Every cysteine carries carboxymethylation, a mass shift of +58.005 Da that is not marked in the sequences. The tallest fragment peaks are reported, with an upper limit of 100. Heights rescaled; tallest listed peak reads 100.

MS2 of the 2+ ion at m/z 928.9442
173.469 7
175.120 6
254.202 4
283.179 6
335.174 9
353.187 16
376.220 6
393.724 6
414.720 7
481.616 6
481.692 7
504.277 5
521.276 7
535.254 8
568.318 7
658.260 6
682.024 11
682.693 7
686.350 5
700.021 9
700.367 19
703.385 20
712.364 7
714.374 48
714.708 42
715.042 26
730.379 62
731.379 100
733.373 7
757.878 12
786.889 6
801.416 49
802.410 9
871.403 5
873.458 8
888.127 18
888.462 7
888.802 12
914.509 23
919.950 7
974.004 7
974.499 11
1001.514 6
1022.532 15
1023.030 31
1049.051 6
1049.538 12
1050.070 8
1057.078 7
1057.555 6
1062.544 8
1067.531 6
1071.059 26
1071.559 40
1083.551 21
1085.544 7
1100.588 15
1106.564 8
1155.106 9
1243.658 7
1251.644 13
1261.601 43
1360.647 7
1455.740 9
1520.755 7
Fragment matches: {"y4+": 376.220, "y5+ +Q": 504.277, "y7+ +PE": 730.379, "y8+ +A": 801.416, "y9+ +L": 914.509, "y10+ +W": 1100.588, "y11+ +C": 1261.601, "y12+ +V": 1360.647, "y14++ +PG": 757.878, "y7-H2O+": 712.364, "y10-NH3+": 1083.551, "p-H2O++": 919.950}
Interpretation: VGEGPGVCWLAPEQTAGK
Estimated confidence: 0.99
Mods: only the fixed ones | Elemental formula: C81H125N21O27S | Calculated monoisotopic mass: 1855.8774 Da | Precursor mass error: -1.9 ppm | Source protein: Aminopeptidase B (Rnpep, Q8VCT3) | Residues: 144-161 | Taxon: Mus musculus | Order not fixed by the main ion series: V1-G4, P5-G6, P12-E13, T15-K18

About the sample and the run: The analysed material came from Mus musculus. Sample details: material: CD4+ T cells. Digested with trypsin. The measurements were made on Orbitrap Fusion.